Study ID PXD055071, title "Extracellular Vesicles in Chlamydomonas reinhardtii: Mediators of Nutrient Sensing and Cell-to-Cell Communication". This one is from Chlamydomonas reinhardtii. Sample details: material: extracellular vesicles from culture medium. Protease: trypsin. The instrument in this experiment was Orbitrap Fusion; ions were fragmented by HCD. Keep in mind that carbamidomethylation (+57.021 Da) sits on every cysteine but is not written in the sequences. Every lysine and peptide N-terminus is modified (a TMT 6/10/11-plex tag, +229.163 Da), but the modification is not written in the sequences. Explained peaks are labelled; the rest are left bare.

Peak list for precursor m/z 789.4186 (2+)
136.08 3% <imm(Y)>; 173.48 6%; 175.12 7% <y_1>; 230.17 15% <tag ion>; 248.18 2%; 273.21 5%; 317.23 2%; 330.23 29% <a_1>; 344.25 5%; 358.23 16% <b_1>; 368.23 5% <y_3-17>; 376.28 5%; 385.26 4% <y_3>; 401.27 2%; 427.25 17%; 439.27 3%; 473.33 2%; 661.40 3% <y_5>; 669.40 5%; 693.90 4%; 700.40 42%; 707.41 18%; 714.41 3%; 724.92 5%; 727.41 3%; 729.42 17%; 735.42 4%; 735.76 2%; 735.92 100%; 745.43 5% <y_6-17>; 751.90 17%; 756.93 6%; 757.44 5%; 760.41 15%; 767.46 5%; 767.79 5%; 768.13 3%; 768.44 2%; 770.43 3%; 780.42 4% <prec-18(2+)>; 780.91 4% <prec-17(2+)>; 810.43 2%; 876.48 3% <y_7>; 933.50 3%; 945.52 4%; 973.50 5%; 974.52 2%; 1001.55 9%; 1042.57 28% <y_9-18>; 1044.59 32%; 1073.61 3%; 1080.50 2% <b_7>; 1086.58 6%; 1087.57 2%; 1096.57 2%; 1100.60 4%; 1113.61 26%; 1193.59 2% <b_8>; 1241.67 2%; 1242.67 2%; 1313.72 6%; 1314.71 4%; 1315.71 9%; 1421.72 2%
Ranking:
- QCP(+15.99)ANTYLPLR (prob. 55%)
- anything else (prob. 45%)
Observed mass: 1576.823 Da